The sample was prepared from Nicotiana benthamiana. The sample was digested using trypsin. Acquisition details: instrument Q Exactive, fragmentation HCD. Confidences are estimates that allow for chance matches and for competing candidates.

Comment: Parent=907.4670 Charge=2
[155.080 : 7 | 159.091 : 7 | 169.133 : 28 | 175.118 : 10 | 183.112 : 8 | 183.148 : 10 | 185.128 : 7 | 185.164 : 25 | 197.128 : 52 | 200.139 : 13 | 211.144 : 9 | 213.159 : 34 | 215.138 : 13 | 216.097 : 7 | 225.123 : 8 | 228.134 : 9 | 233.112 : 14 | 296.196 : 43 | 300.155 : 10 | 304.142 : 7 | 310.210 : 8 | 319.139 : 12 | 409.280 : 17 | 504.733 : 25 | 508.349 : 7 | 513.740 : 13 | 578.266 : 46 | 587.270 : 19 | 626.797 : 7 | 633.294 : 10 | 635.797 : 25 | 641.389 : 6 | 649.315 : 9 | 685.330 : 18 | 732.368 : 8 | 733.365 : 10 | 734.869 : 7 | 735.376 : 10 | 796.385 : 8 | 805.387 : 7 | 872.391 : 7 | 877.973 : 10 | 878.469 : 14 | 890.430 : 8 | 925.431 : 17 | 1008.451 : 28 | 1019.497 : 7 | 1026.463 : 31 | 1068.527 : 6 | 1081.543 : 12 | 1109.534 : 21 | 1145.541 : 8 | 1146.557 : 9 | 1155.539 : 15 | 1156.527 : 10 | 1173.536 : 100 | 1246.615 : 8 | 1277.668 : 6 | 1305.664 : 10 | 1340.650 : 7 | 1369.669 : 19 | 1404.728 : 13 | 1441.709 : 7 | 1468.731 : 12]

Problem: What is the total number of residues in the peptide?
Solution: A total of 15 residues.

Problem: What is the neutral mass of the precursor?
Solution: 1812.919 Da, where the mass equals 2 times (m/z − 1.00728).

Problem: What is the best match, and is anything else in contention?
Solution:
1) RM[Oxidation]PTFFETFPVVLVD, probability 0.98

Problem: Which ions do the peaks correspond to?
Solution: 169.133 is internal PV-CO; 185.164 is internal VL-CO; 197.128 is internal PV; 213.159 is internal VL; 233.112 is y2; 296.196 is internal PVV; 304.142 is b2; 409.280 is internal PVVL; 504.733 is b8-H2O(2+); 508.349 is internal PVVLV; 513.740 is b8(2+); 578.266 is b9-H2O(2+); 587.270 is b9(2+); 626.797 is b10-H2O(2+); 635.797 is b10(2+); 641.389 is y6; 649.315 is b5; 685.330 is b11(2+); 734.869 is b12(2+); 735.376 is b12(2+) iso1; 796.385 is b6; 925.431 is b7; 1008.451 is b8-H2O; 1026.463 is b8; 1145.541 is a9; 1155.539 is b9-H2O; 1156.527 is b9-NH3; 1173.536 is b9; 1305.664 is b11-CH4SO; 1369.669 is b11; 1404.728 is b12-CH4SO; 1468.731 is b12